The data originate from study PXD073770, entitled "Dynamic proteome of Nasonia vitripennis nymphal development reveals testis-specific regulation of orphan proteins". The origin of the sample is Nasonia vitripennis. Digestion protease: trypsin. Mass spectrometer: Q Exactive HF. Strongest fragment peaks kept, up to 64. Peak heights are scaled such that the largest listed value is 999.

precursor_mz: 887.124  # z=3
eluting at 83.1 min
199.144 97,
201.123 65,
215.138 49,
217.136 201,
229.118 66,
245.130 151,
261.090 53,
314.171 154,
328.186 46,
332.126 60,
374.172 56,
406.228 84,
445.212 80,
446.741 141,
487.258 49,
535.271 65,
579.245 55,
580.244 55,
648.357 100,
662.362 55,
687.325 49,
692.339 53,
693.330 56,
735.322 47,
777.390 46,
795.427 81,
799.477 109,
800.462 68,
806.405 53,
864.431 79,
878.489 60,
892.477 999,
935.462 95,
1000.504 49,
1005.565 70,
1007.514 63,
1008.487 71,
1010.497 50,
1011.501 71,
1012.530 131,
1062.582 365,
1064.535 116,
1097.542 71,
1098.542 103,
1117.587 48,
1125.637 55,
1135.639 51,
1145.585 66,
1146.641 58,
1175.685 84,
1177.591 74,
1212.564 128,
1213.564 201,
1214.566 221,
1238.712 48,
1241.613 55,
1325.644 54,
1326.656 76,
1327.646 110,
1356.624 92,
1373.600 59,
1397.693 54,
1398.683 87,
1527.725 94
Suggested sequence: VVDYTTAKEYADQLGIPFLETSAK, almost certain
Elemental formula: C121H187N27O40; Theoretical neutral mass: 2658.3429 Da; Bond coverage: 12 of 23; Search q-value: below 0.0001; Protein: Ras-related protein Rab-1A (100114465, A0A7M7GC71); Residues the ladder does not order: Y4-E9, Y10-A11, Q13-L14, T21-K24
Interpreted peaks:
199.144 97 (b2),
201.123 65 (y2-NH3),
215.138 49 (none),
217.136 201 (none),
229.118 66 (none),
245.130 151 (none),
261.090 53 (none),
314.171 154 (b3),
328.186 46 (none),
332.126 60 (none),
374.172 56 (none),
406.228 84 (y4),
445.212 80 (none),
446.741 141 (y8^2),
487.258 49 (internal PFLE),
535.271 65 (y5),
579.245 55 (none),
580.244 55 (none),
648.357 100 (y6),
662.362 55 (none),
687.325 49 (none),
692.339 53 (none),
693.330 56 (none),
735.322 47 (none),
777.390 46 (none),
795.427 81 (y7),
799.477 109 (none),
800.462 68 (none),
806.405 53 (none),
864.431 79 (none),
878.489 60 (none),
892.477 999 (y8),
935.462 95 (none),
1000.504 49 (none),
1005.565 70 (y9),
1007.514 63 (b9),
1008.487 71 (none),
1010.497 50 (none),
1011.501 71 (none),
1012.530 131 (none),
1062.582 365 (y10),
1064.535 116 (none),
1097.542 71 (none),
1098.542 103 (none),
1117.587 48 (none),
1125.637 55 (none),
1135.639 51 (none),
1145.585 66 (none),
1146.641 58 (none),
1175.685 84 (none),
1177.591 74 (none),
1212.564 128 (none),
1213.564 201 (none),
1214.566 221 (none),
1238.712 48 (none),
1241.613 55 (b11),
1325.644 54 (none),
1326.656 76 (none),
1327.646 110 (none),
1356.624 92 (b12),
1373.600 59 (none),
1397.693 54 (none),
1398.683 87 (none),
1527.725 94 (none)